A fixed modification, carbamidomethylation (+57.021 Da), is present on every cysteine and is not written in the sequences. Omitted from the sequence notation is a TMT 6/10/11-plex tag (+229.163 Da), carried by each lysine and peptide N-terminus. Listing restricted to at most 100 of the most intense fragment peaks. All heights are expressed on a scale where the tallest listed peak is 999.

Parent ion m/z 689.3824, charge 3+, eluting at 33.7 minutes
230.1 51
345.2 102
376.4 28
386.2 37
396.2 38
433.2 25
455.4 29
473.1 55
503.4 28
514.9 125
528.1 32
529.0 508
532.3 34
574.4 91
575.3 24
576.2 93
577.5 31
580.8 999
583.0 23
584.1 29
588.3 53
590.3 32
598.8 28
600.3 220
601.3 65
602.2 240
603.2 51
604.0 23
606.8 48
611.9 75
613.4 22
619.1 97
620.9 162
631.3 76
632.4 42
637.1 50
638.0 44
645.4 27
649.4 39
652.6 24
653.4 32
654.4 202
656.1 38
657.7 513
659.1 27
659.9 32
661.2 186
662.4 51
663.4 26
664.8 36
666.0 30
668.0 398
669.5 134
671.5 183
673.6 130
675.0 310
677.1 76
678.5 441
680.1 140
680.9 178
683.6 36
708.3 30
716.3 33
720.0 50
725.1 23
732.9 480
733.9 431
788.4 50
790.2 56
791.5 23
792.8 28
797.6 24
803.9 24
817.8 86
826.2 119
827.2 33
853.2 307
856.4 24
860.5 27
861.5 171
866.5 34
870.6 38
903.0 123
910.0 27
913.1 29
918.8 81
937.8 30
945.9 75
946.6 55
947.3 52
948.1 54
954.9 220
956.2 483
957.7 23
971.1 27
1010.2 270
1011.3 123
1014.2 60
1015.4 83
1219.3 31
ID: DQEPKPSPEPAAVSR (confidence 99%)
Mods: only the fixed ones
Molecular formula: C84[13C]8H150N22[15N]2O29
Calculated mass: 2065.1210 Da
Share of listed intensity explained: 28%
Backbone bonds with an ion: 9 of 14
Protein match: Zinc finger protein 703 (ZNF703, Q9H7S9)
Organism: Homo sapiens
Assignments: b1 at 345.2 | b2 at 473.1 | b5(2+) at 529.0 | a3 at 574.4 | y6 at 600.3 | y6 13C at 601.3 | b3 at 602.2 | b3 13C at 603.2 | b7(2+) at 620.9 | b8(2+) at 669.5 | y12(2+) at 732.9 | b11(2+) at 817.8 | y8 at 826.2 | y8 13C at 827.2 | y14(2+) at 861.5 | b13(2+) at 903.0 | y10 at 1010.2 | y10 13C at 1011.3

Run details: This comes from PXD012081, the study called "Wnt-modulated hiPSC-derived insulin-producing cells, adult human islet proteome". Sample source (organism): Homo sapiens. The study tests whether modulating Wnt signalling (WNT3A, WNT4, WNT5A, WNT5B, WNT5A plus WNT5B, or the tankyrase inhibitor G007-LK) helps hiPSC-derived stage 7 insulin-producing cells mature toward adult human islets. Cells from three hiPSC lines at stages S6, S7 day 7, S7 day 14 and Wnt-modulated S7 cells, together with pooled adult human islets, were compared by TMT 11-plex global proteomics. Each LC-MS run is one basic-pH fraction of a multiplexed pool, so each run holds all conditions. Conditions of this sample: run type: fraction series; material: hiPSC-derived pancreatic endocrine cells and adult pancreatic islets (mixed in TMT pool); extract: basic pH reversed-phase peptide fraction. The peptides come from proteins digested with trypsin. The fragmentation method was CID, and the measurements were made on Orbitrap Fusion. Expect fragment mass errors of up to 0.5 m/z.